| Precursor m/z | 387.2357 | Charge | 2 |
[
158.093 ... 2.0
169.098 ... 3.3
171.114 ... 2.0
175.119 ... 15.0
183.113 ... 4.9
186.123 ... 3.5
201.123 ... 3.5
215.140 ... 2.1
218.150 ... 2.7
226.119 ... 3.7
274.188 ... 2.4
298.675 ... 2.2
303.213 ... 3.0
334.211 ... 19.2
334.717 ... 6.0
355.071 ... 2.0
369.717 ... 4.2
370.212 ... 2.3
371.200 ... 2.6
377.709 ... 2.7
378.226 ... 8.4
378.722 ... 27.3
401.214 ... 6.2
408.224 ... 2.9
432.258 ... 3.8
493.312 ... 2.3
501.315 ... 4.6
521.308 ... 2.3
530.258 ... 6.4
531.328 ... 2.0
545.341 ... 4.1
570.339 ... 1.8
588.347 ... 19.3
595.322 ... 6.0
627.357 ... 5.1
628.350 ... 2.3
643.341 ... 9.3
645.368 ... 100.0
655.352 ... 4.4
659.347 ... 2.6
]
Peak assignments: y1-NH3+ at 158.093 | b2-NH3+ at 169.098 | y1+ at 175.119 | SI-H2O internal at 183.113 | b2+ at 186.123 | SI internal at 201.123 | y2+ at 274.188 | y3-NH3+ at 371.200 | precursor-H2O++ at 378.226 | precursor-NH3++ at 378.722 | y4+ at 501.315 | y5-H2O+ at 570.339 | y5+ at 588.347 | y6-H2O+ at 627.357 | y6+ at 645.368
Interpretation: KGSINVR
Posterior probability: 99%
Molecular formula: C32H60N12O10
Mass error: +1.7 ppm
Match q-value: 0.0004
Source protein: Sulfur oxidation protein SoxB (soxB, O67671)
Location: 563-569
Observed mass: 772.457 Da
Residues whose order the peaks leave open: I4-N5

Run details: Biological source: Aquifex aeolicus. Sample conditions: strain: VF5; material: cells; medium: SME mineral medium with H2/CO2 and thiosulfate; time: late exponential phase; extract: soluble fraction. Proteolysis: trypsin. Note that the data were acquired on Q Exactive with HCD fragmentation.